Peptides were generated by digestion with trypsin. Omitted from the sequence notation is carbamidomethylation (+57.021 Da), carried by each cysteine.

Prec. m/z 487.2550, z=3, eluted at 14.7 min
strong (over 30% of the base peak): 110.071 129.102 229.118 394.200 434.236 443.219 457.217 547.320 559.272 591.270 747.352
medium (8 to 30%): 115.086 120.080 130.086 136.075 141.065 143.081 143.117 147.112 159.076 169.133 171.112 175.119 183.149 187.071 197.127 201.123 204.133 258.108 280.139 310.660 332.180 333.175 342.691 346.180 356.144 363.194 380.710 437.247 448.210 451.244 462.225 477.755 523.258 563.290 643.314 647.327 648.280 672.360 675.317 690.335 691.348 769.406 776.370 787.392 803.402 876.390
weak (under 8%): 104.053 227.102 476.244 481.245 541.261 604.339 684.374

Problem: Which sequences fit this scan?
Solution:
* GAKHEPAPIPEEGK: confident, 99%

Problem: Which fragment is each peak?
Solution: 110.07 imm(H), 120.08 b3-H2O++, 129.10 y1-H2O, 130.09 y1-NH3, 147.11 y1, 204.13 y2, 280.14 y5++, 310.66 b6++, 333.18 y3, 346.18 b7++, 356.14 internal-PEE, 451.24 b9++, 462.23 y4, 481.25 prec-H2O+++, 523.26 b5, 541.26 y5-H2O, 559.27 y5, 672.36 y6, 691.35 b7, 769.41 y7

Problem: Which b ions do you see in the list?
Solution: b5, b6, b7 and b9.

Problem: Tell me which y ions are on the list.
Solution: y1, y2, y3, y4, y5, y6 and y7.